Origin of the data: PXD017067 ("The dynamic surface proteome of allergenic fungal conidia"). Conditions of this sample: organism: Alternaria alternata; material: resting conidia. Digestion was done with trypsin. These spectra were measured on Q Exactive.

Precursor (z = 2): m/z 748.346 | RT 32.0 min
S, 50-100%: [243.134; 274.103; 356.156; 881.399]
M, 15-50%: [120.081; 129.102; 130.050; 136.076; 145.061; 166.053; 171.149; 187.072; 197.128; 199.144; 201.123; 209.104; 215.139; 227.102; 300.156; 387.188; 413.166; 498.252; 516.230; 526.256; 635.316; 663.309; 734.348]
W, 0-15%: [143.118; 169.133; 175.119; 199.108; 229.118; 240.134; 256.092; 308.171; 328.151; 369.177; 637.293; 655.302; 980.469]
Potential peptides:
  SGELEVPEEGIHAE (99%)
Molecular formula: C63H98N16O26
Monoisotopic mass: 1494.6838 Da
Matched intensity: 72%
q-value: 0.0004
From protein: Peptidyl-prolyl cis-trans isomerase (CC77DRAFT_1026246, A0A177D2F5)
Location: 194-207
Measured neutral mass: 1494.677 Da
Cleavage: one end was not made by the enzyme
Peak annotations: 130.050 -> y1-H2O, 145.061 -> b2, 169.133 -> int. VP-CO, 187.072 -> int. GE, 197.128 -> int. VP, 199.108 -> int. PE-CO, 201.123 -> int. EV-CO, 209.104 -> int. HA, 215.139 -> int. EL-CO, 227.102 -> int. PE, 229.118 -> int. EV, 243.134 -> int. EL, 256.092 -> b3-H2O, 274.103 -> b3, 300.156 -> int. GEL, 308.171 -> int. GIH, 356.156 -> y3, 369.177 -> b4-H2O, 387.188 -> b4, 413.166 -> int. PEEG, 516.230 -> b5, 637.293 -> y6-H2O, 655.302 -> y6, 663.309 -> int. PEEGIH, 881.399 -> y8, 980.469 -> y9